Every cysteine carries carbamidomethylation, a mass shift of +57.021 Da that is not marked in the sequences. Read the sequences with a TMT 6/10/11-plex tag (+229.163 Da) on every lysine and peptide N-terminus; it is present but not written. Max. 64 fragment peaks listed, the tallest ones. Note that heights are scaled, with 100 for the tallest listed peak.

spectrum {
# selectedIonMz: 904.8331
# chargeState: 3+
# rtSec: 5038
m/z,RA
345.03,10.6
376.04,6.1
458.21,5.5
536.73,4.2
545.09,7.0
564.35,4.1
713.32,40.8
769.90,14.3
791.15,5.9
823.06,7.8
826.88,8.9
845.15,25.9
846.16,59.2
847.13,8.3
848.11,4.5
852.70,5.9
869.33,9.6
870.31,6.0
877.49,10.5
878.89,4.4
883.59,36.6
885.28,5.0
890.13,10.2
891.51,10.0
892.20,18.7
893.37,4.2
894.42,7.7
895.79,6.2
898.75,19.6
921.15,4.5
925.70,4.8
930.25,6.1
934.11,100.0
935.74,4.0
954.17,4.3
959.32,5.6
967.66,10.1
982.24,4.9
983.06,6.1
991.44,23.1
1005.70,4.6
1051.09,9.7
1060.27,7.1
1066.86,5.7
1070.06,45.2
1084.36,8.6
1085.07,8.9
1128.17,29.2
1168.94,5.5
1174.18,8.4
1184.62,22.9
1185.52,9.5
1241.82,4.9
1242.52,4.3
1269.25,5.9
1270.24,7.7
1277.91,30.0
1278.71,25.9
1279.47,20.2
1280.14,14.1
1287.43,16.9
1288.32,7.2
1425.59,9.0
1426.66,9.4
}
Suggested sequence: DISWDLTNLPQQARPPFQK, confident
Mods: only the fixed ones
Molecular formula: C118[13C]8H196N30[15N]2O34
Theoretical neutral mass: 2711.4801 Da
Intensity explained: 55%
Bond coverage: 12 of 18
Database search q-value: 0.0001
Protein's organism: Mus musculus
Precursor neutral mass: 2711.477 Da
Residues whose order the peaks leave open: P10-Q12, A13-R14, P15-Q18
Matched peaks: y1 (376.04) | y5 (845.15) | y7++ (536.73) | y10 (1425.59) | y10++ (713.32) | y11++ (769.90) | y12++ (826.88) | y13++ (877.49) | y14++ (934.11) | y15++ (991.44) | y16++ (1085.07) | y17++ (1128.17) | y18++ (1184.62) | b1 (345.03) | b2 (458.21) | b3 (545.09) | b5 (846.16) | b6 (959.32) | b7 (1060.27) | b8 (1174.18) | b9 (1287.43) | b18++ (1168.94) | parent-H2O+++ (898.75) | b5 isotope (847.13) | b9 isotope (1288.32) | y10 isotope (1426.66)

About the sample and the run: The biological source of the sample is Mus musculus. Digest: trypsin. Method used for fragmentation: CID. Fragment tolerance: 0.5 m/z.